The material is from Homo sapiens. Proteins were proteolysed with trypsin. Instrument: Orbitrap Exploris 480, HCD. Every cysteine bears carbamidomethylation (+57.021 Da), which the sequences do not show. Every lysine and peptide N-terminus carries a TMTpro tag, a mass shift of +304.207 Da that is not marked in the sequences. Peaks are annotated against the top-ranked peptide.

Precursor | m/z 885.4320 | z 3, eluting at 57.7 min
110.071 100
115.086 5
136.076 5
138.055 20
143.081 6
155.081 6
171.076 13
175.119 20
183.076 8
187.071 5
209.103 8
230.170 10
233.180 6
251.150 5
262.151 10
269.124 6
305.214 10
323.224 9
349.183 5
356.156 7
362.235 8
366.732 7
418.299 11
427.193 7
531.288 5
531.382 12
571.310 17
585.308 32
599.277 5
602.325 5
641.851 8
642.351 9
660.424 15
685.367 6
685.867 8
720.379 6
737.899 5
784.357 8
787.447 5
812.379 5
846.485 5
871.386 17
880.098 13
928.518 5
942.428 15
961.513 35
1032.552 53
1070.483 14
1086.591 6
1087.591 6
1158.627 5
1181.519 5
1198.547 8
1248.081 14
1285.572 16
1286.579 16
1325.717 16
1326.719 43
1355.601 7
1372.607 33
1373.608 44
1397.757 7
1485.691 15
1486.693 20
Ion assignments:
* 175.12 = y1
* 262.15 = y2
* 349.18 = y3
* 599.28 = y5
* 784.36 = y7
* 871.39 = y8
* 942.43 = y9
* 1070.48 = y10
* 1198.55 = y11
* 1285.57 = y12
* 1372.61 = y13
* 1485.69 = y14
* 418.30 = b1
* 531.38 = b2
* 660.42 = b3
* 846.49 = b5
* 961.51 = b6
* 1032.55 = b7
* 585.31 = b8++
* 641.85 = b9++
* 685.37 = b10++
* 427.19 = y8-H2O++
* 1181.52 = y11-NH3
* 187.07 = int EG
* 209.10 = int AH
* 251.15 = int HL
* 110.07 = Imm-H
* 136.08 = Imm-Y
* 305.21 = tag ion
* 642.35 = b9++ iso1
* 685.87 = b10++ iso1
* 1286.58 = y12 iso1
* 1373.61 = y13 iso1
* 1486.69 = y14 iso1
Top candidate: LLEGEDAHLSSQQASGQSYSSR, probability 99%
Calculated mass: 2653.2904 Da
Precursor mass error: -6.1 ppm
Backbone bonds with an ion: 18 of 21
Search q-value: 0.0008
Protein's organism: Homo sapiens
Measured neutral mass: 2653.274 Da
Order taken from the database: G4-E5, G16-Q17, S18-Y19